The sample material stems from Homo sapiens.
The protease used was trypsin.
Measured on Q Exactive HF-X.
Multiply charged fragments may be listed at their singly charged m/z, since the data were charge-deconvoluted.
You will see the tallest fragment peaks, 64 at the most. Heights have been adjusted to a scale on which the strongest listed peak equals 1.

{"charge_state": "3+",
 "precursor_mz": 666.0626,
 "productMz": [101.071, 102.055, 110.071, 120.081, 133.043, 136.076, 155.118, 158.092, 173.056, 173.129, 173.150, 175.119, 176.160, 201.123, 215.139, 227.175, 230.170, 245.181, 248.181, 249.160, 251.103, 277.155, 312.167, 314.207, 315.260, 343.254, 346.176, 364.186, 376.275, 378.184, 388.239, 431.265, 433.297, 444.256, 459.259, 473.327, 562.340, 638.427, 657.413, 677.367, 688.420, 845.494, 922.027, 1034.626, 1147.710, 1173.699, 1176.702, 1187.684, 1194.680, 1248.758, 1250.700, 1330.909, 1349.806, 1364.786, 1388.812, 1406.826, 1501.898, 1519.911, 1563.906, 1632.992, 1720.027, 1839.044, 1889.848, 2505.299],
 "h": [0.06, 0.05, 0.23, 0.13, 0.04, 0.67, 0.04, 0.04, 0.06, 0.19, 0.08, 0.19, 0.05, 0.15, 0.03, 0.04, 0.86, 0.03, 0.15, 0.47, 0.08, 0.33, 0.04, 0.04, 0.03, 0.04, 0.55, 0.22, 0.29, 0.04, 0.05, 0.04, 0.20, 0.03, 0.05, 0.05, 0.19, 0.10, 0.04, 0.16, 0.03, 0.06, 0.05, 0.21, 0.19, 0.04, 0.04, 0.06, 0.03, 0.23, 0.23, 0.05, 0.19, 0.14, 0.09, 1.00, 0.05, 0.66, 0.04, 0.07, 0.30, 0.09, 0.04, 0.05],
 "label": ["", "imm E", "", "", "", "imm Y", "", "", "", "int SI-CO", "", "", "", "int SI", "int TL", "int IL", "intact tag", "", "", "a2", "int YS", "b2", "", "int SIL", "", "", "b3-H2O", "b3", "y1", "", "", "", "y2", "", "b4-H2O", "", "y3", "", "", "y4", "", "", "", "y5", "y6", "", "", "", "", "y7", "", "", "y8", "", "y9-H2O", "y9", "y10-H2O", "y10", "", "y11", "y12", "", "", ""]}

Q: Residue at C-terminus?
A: Lysine, symbol K.

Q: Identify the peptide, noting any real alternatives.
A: LYSILGTTLK[TMT6plex]DEGK[TMT6plex]
How sure: very strong